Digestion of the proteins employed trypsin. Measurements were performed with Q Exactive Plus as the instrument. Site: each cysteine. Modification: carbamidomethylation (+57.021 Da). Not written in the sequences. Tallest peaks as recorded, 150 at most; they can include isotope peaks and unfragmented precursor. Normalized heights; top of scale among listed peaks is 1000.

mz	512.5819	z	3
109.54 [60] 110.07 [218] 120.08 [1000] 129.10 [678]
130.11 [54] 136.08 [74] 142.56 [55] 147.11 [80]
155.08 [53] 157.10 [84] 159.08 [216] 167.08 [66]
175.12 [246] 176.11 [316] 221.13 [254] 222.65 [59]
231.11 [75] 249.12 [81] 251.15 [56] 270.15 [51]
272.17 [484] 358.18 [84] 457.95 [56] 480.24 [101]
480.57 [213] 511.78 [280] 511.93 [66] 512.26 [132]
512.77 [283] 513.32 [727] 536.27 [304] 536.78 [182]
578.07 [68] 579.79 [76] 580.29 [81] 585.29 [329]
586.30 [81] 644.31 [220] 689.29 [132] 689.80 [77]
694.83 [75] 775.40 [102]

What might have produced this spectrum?
1. FTESPSSSKPSEPR - 99%

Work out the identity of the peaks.
mz,ion
120.08,immonium F
175.12,y1
221.13,a2
231.11,b2-H2O
249.12,b2
272.17,y2
536.27,y10++
536.78,y10++ iso1
579.79,y11++
580.29,y11++ iso1
585.29,y5
586.30,y5 iso1
644.31,y12++
694.83,y13++